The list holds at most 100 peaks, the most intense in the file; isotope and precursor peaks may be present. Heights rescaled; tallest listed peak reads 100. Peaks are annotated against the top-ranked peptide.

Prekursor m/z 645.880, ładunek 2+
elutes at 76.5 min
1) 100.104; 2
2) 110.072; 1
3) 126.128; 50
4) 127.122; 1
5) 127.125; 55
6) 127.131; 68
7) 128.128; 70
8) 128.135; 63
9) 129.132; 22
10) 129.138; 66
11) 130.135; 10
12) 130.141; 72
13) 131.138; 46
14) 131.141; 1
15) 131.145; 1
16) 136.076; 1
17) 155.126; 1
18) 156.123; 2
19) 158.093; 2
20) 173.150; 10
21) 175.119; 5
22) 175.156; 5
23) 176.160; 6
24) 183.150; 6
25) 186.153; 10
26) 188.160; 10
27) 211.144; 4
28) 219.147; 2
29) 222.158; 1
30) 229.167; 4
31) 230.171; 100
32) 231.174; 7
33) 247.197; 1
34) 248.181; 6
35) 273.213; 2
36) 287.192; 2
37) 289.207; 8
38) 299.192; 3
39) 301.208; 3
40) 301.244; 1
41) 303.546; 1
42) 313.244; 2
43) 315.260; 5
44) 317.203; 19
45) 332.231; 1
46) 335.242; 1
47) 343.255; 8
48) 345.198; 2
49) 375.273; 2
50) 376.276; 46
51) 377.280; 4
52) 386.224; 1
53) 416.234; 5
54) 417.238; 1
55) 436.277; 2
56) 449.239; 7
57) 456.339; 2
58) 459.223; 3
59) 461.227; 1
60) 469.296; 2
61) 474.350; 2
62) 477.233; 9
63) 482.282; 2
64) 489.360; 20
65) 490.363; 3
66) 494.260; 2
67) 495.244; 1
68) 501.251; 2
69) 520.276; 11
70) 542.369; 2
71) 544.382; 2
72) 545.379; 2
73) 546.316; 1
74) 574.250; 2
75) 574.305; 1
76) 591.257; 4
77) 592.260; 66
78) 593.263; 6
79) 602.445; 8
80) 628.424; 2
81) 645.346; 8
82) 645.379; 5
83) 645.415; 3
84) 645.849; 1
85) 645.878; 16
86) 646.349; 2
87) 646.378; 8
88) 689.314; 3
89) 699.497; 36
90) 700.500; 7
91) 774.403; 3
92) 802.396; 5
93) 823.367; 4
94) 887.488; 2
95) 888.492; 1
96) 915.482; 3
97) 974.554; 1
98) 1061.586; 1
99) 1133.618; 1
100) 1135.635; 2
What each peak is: 376.276 (y1 +K(tmt)), 489.360 (y2 +I), 602.445 (y3 +I), 699.497 (y4 +P), 974.554 (y6 +C(cam)D), 317.203 (b1 +(tmt)-S), 477.233 (b2 +C(cam)), 592.260 (b3 +D), 689.314 (b4 +P), 802.396 (b5 +I), 915.482 (b6 +I), 459.223 (b2-H2O), 574.250 (b3-H2O), 289.207 (a1), 449.239 (a2), 774.403 (a5), 887.488 (a6), 645.878 (precursor++), 183.150 (int. PI-CO), 211.144 (int. PI), 230.171 (tag ion), 126.128 (tag reporter), 127.122 (tag reporter), 127.125 (tag reporter), 127.131 (tag reporter), 128.128 (tag reporter), 128.135 (tag reporter), 129.132 (tag reporter), 129.138 (tag reporter), 130.135 (tag reporter), 130.141 (tag reporter), 131.138 (tag reporter), 131.141 (tag reporter), 131.145 (tag reporter), 231.174 (tag ion isotope), 377.280 (y1 isotope), 490.363 (y2 isotope), 593.263 (b3 isotope), 646.378 (precursor++ isotope), 700.500 (y4 isotope), 888.492 (a6 isotope)
ID: (tmt)-SC(cam)DPIIK(tmt)
Est. probability: 0.99
Not ruled out: none in contention
Modifications: a TMT 6/10/11-plex tag on the N-terminus, carbamidomethylation on C2 and a TMT 6/10/11-plex tag on K7 | Formula: C51[13C]8H101N11[15N]2O16S | Bond coverage: 6 of 6 | Observed mass: 1289.745 Da | Order not shown by the fragments: none

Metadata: Taxon: Emiliania huxleyi. The protein sample was treated with trypsin for digestion. Tandem mass spectra were obtained on Q Exactive HF by means of HCD fragmentation.